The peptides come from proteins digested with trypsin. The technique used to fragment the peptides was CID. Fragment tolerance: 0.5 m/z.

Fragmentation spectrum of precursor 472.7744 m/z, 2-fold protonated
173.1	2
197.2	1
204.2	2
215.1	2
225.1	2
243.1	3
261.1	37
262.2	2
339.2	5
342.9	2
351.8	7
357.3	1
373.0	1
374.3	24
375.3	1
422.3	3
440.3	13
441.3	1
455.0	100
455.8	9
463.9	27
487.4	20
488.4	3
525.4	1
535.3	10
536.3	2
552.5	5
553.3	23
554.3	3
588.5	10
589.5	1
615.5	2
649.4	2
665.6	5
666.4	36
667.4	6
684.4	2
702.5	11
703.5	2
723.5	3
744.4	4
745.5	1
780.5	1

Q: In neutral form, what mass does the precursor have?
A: 943.534 Da, i.e. (m/z − 1.00728) × 2.

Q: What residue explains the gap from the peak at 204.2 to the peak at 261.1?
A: Here the gap is 56.9, a match for glycine (G) with its residue mass of 57.0.

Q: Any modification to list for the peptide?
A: No, none.

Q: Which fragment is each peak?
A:
y2	204.2
y3	261.1
b3-H2O	339.2
y7++	351.8
y4	374.3
y4 13C	375.3
b4-H2O	440.3
p-H2O++	463.9
y5	487.4
y5 13C	488.4
b5-H2O	553.3
y6	588.5
y6 13C	589.5
b6-H2O	666.4
y7	702.5
y7 13C	703.5
b7-H2O	723.5

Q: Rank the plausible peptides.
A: ELNTLIGGK
Confidence: near certain, 99%

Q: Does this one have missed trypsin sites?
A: Zero missed sites.